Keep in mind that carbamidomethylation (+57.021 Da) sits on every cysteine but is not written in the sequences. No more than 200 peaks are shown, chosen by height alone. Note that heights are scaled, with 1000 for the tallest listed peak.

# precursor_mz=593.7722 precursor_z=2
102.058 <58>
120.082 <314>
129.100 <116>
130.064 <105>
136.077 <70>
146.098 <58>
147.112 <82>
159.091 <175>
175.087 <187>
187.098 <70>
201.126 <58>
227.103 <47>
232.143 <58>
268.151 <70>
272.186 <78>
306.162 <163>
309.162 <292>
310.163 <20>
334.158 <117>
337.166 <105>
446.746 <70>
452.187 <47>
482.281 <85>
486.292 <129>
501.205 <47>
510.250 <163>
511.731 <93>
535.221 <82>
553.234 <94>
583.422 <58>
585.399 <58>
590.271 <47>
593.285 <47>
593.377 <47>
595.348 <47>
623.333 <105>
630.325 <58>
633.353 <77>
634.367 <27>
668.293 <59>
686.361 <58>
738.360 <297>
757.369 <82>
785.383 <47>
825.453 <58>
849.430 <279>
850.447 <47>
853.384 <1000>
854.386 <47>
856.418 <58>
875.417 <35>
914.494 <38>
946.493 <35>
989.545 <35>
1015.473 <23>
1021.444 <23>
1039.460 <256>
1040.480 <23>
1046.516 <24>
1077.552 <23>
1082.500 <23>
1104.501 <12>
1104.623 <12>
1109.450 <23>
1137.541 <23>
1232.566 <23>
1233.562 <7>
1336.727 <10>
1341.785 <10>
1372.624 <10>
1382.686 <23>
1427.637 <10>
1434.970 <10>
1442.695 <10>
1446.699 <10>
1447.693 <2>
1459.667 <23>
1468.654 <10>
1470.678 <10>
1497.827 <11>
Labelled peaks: 120.082 = Imm-F, 159.091 = Imm-W, 232.143 = y2, 306.162 = a2, 334.158 = b2, 510.250 = y4, 511.731 = y8-17^2, 623.333 = y5, 738.360 = y6, 853.384 = y7, 854.386 = y7+i, 1021.444 = y8-18, 1039.460 = y8
Peptide call: FWDDLMFGR
P(correct): 99%
Mods: none; Calculated monoisotopic mass: 1185.5277 Da; Matched intensity: 44%; Bonds covered: 6 of 8; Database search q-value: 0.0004; From protein: Metallothionein (BVF97_11375, A0ABD6R931); Location: 16-24; Protein's organism: Bacillus thuringiensis; Order not fixed by the main ion series: M6-F7, G8-R9

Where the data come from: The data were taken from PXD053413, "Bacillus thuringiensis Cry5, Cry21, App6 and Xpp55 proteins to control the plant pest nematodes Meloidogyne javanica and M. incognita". Source species: Bacillus thuringiensis. The study tested the toxicity of Bacillus thuringiensis crystal proteins (Cry5, Cry21, App6, Xpp55) against the root-knot nematodes Meloidogyne javanica and M. incognita, in vitro and in planta with wild Bt strains. A single proteomic run was acquired, probably to identify the crystal proteins of a Bt strain. Digested with trypsin. Which instrument? TripleTOF 6600.